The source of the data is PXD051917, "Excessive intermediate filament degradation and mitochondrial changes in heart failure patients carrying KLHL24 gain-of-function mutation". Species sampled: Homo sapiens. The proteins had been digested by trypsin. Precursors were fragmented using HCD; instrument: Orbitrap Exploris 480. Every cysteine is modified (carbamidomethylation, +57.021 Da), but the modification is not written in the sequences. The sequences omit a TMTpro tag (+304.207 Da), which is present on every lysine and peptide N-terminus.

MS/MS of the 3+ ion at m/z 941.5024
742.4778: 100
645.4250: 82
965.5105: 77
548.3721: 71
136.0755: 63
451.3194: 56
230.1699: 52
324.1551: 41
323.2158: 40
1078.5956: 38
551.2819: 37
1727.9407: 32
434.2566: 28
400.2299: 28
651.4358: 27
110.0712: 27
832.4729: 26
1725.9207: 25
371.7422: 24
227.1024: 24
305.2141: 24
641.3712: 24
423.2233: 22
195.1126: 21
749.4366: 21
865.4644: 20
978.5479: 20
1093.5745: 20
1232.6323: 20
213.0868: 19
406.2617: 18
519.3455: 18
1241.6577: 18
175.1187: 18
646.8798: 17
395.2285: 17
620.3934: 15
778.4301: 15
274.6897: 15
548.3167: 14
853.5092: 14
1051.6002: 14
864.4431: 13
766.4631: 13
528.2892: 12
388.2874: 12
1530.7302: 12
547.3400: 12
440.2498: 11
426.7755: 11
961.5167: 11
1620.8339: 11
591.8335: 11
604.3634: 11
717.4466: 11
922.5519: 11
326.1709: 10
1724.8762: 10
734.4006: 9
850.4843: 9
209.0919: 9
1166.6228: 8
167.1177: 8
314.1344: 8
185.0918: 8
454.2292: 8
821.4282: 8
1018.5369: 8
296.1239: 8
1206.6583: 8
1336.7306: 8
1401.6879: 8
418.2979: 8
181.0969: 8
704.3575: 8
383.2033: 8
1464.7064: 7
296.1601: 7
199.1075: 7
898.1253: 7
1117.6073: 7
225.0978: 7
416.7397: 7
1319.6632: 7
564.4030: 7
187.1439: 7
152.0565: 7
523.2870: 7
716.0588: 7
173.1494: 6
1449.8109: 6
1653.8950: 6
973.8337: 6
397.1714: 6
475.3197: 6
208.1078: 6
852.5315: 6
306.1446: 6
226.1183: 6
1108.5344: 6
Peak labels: {"451.3194": "y1", "548.3721": "y2", "274.6897": "y2 2+", "645.4250": "y3", "323.2158": "y3 2+", "742.4778": "y4", "371.7422": "y4 2+", "646.8798": "y9 2+", "406.2617": "b1", "519.3455": "b2", "620.3934": "b3", "749.4366": "b4", "850.4843": "b5", "965.5105": "b6", "1078.5956": "b7", "1241.6577": "b8", "1401.6879": "b9", "1530.7302": "b10", "853.5092": "y5-NH3", "832.4729": "b5-H2O", "167.1177": "internal PP-CO", "195.1126": "internal PP", "199.1075": "internal EP-CO", "209.0919": "internal EP-H2O", "226.1183": "internal QP", "227.1024": "internal EP", "306.1446": "internal EPP-H2O", "324.1551": "internal EPP", "326.1709": "internal PEV", "423.2233": "internal PPEV", "454.2292": "internal PEVQ", "551.2819": "internal PPEVQ", "136.0755": "immonium Y", "305.2141": "whole tag"}
Suggested sequence: TLTETDLYCEPPEVQPPPK (good, 90%)
PTMs: only the fixed ones
Formula: C114[13C]14H202N24[15N]4O40S
Theoretical neutral mass: 2821.4705 Da
Precursor mass error: +5.3 ppm
Cleavages seen: 14 of 18
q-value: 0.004
Precursor neutral mass: 2821.485 Da
Order taken from the database: P11-Q15
Another precursor seems to contribute: ELGLDEGVDSLK/2 at m/z 942.03, with b2 547.3400, y2 564.4030, b3 604.3634, y3 651.4358, b4 717.4466, y4 766.4631, y6 922.5519, b6 961.5167, b7 1018.5369, y7 1051.6002, b8 1117.6073, y8 1166.6228, b9 1232.6323, b10 1319.6632, y10 1336.7306, y11 1449.8109